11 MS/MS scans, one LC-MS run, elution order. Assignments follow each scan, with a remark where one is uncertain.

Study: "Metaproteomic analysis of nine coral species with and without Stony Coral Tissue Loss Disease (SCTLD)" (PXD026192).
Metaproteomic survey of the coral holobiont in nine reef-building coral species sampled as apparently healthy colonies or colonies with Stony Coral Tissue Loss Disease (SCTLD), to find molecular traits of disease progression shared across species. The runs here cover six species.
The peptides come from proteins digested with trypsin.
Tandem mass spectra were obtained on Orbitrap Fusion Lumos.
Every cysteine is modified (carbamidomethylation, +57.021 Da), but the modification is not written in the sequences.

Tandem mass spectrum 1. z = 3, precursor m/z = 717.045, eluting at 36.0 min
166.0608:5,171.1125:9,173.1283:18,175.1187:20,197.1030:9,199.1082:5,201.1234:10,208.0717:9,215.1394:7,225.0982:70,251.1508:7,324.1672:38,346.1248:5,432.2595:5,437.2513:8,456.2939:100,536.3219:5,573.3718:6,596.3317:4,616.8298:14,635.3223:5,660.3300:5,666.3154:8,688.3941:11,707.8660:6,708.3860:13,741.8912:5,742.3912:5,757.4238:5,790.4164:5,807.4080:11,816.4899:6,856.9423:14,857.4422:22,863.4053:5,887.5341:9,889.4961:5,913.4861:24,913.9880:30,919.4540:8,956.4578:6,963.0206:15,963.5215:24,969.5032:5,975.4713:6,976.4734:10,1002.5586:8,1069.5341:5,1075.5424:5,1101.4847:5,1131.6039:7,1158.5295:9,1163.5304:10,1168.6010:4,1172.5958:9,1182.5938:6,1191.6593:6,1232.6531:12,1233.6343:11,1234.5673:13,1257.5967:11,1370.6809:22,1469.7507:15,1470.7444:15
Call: SHVIVMAATNRPN(+0.98)SVDPALR [0.80]
Fragment matches:
y1: 175.1187
a2: 197.1030
b2: 225.0982
b3: 324.1672
b4: 437.2513
y4: 456.2939
b5: 536.3219
y14²⁺: 741.8912
y14²⁺+i: 742.3912
y7: 757.4238
y15²⁺: 807.4080
y16²⁺: 856.9423
y16²⁺+i: 857.4422
y17²⁺: 913.4861
y17²⁺+i: 913.9880
y18²⁺: 963.0206
y18²⁺+i: 963.5215
y9: 969.5032

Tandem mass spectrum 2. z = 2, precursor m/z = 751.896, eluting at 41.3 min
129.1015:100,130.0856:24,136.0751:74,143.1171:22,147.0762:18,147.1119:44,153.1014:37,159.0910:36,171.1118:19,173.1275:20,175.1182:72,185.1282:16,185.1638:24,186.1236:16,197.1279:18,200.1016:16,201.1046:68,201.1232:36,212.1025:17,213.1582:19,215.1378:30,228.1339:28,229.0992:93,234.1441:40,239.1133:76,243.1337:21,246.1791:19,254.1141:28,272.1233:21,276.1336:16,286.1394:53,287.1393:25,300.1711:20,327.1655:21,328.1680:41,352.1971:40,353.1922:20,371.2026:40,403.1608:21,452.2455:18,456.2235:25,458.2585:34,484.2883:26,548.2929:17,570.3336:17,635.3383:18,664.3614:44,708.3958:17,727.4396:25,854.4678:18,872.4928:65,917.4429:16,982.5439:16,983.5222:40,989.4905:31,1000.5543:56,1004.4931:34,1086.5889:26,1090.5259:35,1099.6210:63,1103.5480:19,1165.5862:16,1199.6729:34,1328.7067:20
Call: SSPMVQFQLLHSK isolated at M+1 [0.99]
Theoretical neutral mass: 1500.7759 Da
Backbone bonds with an ion: 9 of 12
Residues the ladder does not order: F7-L9
Fragment matches:
y1-H2O: 129.1015
y1-NH3: 130.0856
a2: 147.0762
y1: 147.1119
y2: 234.1441
b3-H2O: 254.1141
b3: 272.1233
internal PMV: 328.1680
y3-H2O: 353.1922
y3: 371.2026
b4: 403.1608
internal PMVQ: 456.2235
y4: 484.2883
y11²⁺: 664.3614
y6-NH3: 708.3958
y7: 872.4928
y8-H2O: 982.5439
y8-NH3: 983.5222
y8: 1000.5543
y9: 1099.6210

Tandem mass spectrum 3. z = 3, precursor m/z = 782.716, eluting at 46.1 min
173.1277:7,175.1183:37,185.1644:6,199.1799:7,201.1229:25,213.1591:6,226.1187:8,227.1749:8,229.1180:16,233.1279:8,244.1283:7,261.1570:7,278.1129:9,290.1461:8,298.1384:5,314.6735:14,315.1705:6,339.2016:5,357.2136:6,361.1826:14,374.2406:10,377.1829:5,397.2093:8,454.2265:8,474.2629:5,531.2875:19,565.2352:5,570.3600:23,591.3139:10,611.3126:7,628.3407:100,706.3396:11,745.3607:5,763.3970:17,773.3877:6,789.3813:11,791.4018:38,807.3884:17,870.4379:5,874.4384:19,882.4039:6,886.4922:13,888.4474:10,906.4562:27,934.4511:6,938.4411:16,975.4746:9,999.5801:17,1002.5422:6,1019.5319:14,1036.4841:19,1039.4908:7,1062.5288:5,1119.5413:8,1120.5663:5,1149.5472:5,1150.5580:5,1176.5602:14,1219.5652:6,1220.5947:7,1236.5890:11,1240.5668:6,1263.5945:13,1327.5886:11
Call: KDLYAN(+0.98)TVLSGGSTMYPGISDR [0.98]
Theoretical neutral mass: 2345.1209 Da
Backbone bonds with an ion: 14 of 21
Residues the ladder does not order: K1-D2, Y4-A5, M15-I19
Fragment matches:
y1: 175.1183
b2-H2O: 226.1187
b2: 244.1283
y2: 290.1461
b3-H2O: 339.2016
b3: 357.2136
y3: 377.1829
b5: 591.3139
b6: 706.3396
b7-H2O: 789.3813
b7: 807.3884
b8-H2O: 888.4474
b8: 906.4562
y8: 938.4411
b9: 1019.5319
y9: 1039.4908
b12: 1220.5947
y12: 1240.5668
y13: 1327.5886

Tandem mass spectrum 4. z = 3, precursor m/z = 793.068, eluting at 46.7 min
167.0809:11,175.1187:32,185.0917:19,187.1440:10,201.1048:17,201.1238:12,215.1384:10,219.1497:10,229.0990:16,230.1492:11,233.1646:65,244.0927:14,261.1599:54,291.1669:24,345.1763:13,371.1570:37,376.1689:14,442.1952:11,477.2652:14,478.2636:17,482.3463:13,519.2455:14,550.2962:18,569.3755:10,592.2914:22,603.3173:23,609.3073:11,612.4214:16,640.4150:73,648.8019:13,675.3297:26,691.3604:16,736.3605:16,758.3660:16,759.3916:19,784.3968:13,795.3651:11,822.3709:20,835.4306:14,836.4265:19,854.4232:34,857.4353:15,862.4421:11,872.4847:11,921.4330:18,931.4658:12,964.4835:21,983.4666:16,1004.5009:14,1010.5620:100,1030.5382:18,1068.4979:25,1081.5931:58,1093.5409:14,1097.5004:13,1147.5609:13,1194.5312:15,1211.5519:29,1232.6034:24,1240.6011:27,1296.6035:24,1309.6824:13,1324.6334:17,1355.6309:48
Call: RVIISAPSADAPMFVM(+15.99)GVNED(+14.02)K [0.25] / RVIISAPSADAPMFVM(+15.99)GVNE(+14.02)DK [0.15]
Fragment matches, assuming the first:
b4-NH3²⁺: 233.1646
internal PSAD: 371.1570
internal PMF: 376.1689
internal PSADA: 442.1952
b4: 482.3463
y4: 519.2455
b5: 569.3755
a6: 612.4214
b6: 640.4150
y11²⁺: 648.8019
y6: 675.3297
y7-CH4SO: 758.3660
y7: 822.3709
y8-CH4SO: 857.4353
y8: 921.4330
y9-CH4SO: 1004.5009
b10: 1010.5620
y9: 1068.4979
b11: 1081.5931
y11-CH4SO: 1232.6034
y11: 1296.6035
b13: 1309.6824

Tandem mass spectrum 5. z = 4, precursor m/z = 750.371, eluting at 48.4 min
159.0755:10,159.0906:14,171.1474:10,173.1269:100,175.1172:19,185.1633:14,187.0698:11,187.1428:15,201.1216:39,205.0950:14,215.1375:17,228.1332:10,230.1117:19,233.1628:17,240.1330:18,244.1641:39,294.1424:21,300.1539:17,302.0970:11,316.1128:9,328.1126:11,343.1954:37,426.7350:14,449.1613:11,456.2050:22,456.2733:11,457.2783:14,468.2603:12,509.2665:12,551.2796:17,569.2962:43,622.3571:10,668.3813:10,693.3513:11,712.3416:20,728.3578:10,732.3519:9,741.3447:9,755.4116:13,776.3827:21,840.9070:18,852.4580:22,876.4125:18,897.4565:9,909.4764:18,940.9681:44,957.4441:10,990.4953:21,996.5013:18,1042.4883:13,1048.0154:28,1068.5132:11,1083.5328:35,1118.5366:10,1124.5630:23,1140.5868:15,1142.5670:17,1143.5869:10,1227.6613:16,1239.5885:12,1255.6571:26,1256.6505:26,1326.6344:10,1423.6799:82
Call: SIFGEDALAN(+0.98)VSIEKPSDQSGPSVTGHVR [0.98]
Theoretical neutral mass: 2997.4680 Da
Backbone bonds with an ion: 19 of 28
Residues the ladder does not order: S1-I2, F3-L8, V24-T25, G26-V28
Fragment matches:
internal TG: 159.0755
a2: 173.1269
y1: 175.1172
internal GE: 187.0698
b2: 201.1216
internal FG: 205.0950
internal DAL: 300.1539
internal GED: 302.0970
internal EDA: 316.1128
y8²⁺: 426.7350
internal FGED: 449.1613
y4: 468.2603
y6: 668.3813
y14²⁺: 712.3416
y7: 755.4116
y15²⁺: 776.3827
y16²⁺: 840.9070
y8: 852.4580
y17²⁺: 897.4565
y9: 909.4764
y18²⁺: 940.9681
y19²⁺: 990.4953
y10: 996.5013
y20²⁺: 1048.0154
y21²⁺: 1083.5328
b11: 1118.5366
y11: 1124.5630
y12: 1239.5885
y13: 1326.6344
y14: 1423.6799

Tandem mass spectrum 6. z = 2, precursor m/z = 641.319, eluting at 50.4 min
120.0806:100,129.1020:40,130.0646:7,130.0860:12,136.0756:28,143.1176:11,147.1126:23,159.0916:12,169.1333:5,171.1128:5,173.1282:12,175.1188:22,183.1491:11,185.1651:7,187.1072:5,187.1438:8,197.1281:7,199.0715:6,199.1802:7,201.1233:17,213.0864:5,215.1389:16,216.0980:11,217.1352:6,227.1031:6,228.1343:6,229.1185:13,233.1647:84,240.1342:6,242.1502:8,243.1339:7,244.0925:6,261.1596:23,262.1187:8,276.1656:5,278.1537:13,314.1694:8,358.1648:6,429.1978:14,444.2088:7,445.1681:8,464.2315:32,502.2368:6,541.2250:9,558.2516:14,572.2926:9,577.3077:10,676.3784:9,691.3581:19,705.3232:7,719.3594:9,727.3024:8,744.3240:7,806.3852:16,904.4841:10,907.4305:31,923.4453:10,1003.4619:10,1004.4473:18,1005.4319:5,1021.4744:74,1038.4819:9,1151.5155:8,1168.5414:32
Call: IFNTN(+0.98)NLWMK [0.95]
Theoretical neutral mass: 1280.6223 Da
Backbone bonds with an ion: 9 of 9
Residues the ladder does not order: none
Fragment matches:
imm F: 120.0806
y1-H2O: 129.1020
y1-NH3: 130.0860
y1: 147.1126
imm W: 159.0916
internal NT: 216.0980
internal NL: 228.1343
a2: 233.1647
b2: 261.1596
internal FN: 262.1187
y2: 278.1537
internal TN(+0.98)NL: 444.2088
internal NTN(+0.98)N: 445.1681
y3: 464.2315
y8-H2O²⁺: 502.2368
y5: 691.3581
b6: 705.3232
y6: 806.3852
y7: 907.4305
y8-H2O: 1003.4619
y8-NH3: 1004.4473
y8: 1021.4744
y9-NH3: 1151.5155
y9: 1168.5414

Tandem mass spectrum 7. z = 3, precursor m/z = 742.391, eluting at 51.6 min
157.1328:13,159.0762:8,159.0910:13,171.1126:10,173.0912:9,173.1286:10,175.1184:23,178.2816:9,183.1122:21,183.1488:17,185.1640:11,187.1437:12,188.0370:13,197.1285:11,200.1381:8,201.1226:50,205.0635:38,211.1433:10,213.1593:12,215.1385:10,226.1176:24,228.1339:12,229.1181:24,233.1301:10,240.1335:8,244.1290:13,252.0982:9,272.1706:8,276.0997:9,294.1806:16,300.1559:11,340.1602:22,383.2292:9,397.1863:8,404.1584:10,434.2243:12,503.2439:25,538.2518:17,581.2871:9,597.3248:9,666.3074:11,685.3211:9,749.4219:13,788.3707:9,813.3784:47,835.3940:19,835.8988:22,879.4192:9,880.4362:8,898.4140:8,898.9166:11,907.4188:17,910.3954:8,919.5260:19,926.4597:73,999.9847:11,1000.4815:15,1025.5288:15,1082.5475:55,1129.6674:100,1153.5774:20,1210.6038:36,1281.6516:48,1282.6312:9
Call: GAGANILRGMAGAGVLAGFDEFK isolated at M+3 [0.98]
Theoretical neutral mass: 2221.1314 Da
Backbone bonds with an ion: 11 of 22
Residues the ladder does not order: G1-L7, R8-M10, A17-G18, D20-E21, F22-K23
Fragment matches:
internal AGV: 228.1339
y2: 294.1806
y4: 538.2518
b7: 597.3248
y5: 685.3211
y7: 813.3784
y8: 926.4597
y9: 1025.5288
y10: 1082.5475
y11: 1153.5774
y12: 1210.6038
y13: 1281.6516

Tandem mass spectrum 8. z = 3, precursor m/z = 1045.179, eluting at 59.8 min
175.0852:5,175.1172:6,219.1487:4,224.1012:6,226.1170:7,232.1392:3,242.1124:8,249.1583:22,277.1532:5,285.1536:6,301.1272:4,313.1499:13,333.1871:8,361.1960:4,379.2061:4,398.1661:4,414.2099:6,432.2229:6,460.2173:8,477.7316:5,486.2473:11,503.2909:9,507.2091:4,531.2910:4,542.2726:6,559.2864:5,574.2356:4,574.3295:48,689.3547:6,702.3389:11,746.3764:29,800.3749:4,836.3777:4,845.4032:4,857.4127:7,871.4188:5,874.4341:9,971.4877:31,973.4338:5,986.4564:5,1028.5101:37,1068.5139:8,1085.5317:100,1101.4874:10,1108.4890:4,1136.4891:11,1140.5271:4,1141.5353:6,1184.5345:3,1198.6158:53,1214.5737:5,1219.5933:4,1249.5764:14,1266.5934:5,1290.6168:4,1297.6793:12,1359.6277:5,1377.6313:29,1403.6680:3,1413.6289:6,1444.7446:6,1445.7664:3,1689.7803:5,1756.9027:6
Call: YLDDS(+27.99)TIYHLQPSGAFVIGGPQGDAGLTGR [0.70] / YLDDST(+27.99)IYHLQPSGAFVIGGPQGDAGLTGR [0.15]
Fragment matches, assuming the first:
y1: 175.1172
internal PSG-H2O: 224.1012
internal QP: 226.1170
y2: 232.1392
internal PSG: 242.1124
a2: 249.1583
b2: 277.1532
internal YH: 301.1272
internal QPS: 313.1499
y3: 333.1871
internal HLQ: 379.2061
internal PQGD: 398.1661
internal IYH: 414.2099
internal PSGAF: 460.2173
y10-NH3²⁺: 477.7316
y10²⁺: 486.2473
y5: 503.2909
b4: 507.2091
internal YHLQ: 542.2726
internal PSGAFV: 559.2864
y6: 574.3295
y7: 689.3547
y8: 746.3764
b7: 836.3777
y9-NH3: 857.4127
y9: 874.4341
y10: 971.4877
y11: 1028.5101
y12-NH3: 1068.5139
y12: 1085.5317
a9: 1108.4890
b9: 1136.4891
y13: 1198.6158
b23-NH3²⁺: 1214.5737
b10: 1249.5764
y14: 1297.6793
b11-H2O: 1359.6277
b11: 1377.6313
y15: 1444.7446
b15: 1689.7803
y19: 1756.9027

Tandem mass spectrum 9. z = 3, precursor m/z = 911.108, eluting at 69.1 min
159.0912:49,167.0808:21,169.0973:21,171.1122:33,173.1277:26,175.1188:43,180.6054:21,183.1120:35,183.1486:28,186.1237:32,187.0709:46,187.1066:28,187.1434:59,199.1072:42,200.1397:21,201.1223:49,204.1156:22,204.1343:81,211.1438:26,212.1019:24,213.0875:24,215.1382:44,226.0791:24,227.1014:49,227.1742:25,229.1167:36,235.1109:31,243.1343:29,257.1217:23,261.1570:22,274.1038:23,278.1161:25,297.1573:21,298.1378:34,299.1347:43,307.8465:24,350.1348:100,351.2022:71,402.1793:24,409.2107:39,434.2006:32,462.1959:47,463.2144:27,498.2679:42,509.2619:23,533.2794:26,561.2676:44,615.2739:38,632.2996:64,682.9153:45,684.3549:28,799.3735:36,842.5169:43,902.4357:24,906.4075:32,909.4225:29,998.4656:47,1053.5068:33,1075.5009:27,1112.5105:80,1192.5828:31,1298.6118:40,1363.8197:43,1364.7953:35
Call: no reliable match

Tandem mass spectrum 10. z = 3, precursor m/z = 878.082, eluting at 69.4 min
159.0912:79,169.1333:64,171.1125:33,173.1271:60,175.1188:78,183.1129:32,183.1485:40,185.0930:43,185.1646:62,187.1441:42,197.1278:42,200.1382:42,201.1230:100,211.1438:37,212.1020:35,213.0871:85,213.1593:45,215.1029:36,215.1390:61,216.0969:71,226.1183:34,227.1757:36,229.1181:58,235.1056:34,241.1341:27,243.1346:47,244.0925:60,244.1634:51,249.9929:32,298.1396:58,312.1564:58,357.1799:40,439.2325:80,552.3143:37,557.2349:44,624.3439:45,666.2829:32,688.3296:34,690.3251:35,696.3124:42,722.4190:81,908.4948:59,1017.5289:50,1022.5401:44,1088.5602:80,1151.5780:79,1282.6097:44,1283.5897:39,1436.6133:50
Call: QDM(+15.99)IAIPDFSSGAMENWGLITYR isolated at M+1 [0.90]
Theoretical neutral mass: 2630.2145 Da
Backbone bonds with an ion: 10 of 22
Residues the ladder does not order: Q1-D2, M3-I6, P7-A13, G18-L19, T21-Y22
Fragment matches:
imm W: 159.0912
y1: 175.1188
a2: 216.0969
b2: 244.0925
y3: 439.2325
y4: 552.3143
b5-H2O: 557.2349
b6: 688.3296
y6: 722.4190
y7: 908.4948
y8: 1022.5401
y9: 1151.5780
y10: 1282.6097

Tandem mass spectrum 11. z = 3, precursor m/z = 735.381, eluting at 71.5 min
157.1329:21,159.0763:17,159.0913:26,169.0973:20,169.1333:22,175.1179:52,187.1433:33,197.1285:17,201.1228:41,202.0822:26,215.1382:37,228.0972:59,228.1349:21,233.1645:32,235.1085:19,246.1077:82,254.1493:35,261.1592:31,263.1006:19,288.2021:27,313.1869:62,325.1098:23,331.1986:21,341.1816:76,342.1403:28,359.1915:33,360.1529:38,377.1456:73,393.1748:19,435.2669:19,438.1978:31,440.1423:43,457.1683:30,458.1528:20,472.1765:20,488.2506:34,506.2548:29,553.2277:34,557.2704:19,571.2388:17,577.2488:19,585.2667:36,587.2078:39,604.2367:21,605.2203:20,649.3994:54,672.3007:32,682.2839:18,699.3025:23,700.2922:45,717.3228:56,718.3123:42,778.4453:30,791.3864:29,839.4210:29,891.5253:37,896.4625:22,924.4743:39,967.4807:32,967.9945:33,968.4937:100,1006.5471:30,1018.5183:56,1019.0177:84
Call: APTSGIIEYPFDLETIIFR with a sodium ion in place of a proton (+21.982 Da); the site is not settled [0.90]
Fragment matches:
b2: 169.0973
y1: 175.1179
y3: 435.2669
y5: 649.3994
y6: 778.4453
b8: 791.3864
y13²⁺: 839.4210
y7: 891.5253
y15²⁺: 924.4743
y16²⁺: 967.9945
y8: 1006.5471
y17²⁺: 1018.5183
y17²⁺+i: 1019.0177